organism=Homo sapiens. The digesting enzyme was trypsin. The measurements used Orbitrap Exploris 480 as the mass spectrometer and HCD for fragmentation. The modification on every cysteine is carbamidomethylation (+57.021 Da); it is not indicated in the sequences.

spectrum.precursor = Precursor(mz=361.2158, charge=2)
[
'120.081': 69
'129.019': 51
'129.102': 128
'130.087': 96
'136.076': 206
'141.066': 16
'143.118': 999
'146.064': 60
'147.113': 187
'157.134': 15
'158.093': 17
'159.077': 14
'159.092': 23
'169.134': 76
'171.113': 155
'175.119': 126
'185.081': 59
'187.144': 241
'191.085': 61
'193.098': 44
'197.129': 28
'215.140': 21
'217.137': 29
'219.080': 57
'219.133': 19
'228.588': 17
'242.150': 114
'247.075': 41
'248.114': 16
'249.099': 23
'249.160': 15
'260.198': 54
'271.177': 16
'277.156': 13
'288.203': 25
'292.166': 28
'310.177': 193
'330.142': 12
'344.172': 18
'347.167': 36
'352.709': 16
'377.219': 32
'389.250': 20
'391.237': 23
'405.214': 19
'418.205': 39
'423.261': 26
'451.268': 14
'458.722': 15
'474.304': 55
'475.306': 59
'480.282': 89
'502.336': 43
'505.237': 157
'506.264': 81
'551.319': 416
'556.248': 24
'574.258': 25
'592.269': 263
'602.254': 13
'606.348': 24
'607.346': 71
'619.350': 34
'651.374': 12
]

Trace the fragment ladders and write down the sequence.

Charge 2+ and m/z 361.2158 put the neutral mass of the precursor at 720.417 Da.

y ions, from the C-terminus, starting at water plus a proton (19.018):
y1 147.113: +128.095 = K
y2 310.177: +163.064 = Y
y3 423.261: +113.084 = L/I
y4 480.282: +57.021 = G
y5 551.319: +71.037 = A
MH+ minus the last y ion: 170.11 = a gap consistent with A + V, or G + L/I

b ions read from the N-terminal end; the starting point is a proton (1.007):
b2 171.113: +170.106 = a gap consistent with A + V, or G + L/I
b3 242.150: +71.037 = A

Combined: <gap 170.106>AGLYK. These steps give only the mass of each gap. L is written for L/I.

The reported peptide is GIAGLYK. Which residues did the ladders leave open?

170.106 = GI (calculated 170.106)
Peptide mass: 720.417 Da (calculated).

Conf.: 0.99
Peak annotations: 129.102 (y1-18), 130.087 (y1-17), 136.076 (Y immonium), 143.118 (a2), 147.113 (y1), 171.113 (b2), 242.150 (b3), 249.160 (internal LY-28), 277.156 (internal LY), 292.166 (y2-18), 310.177 (y2), 405.214 (internal AGLY), 423.261 (y3), 480.282 (y4), 551.319 (y5)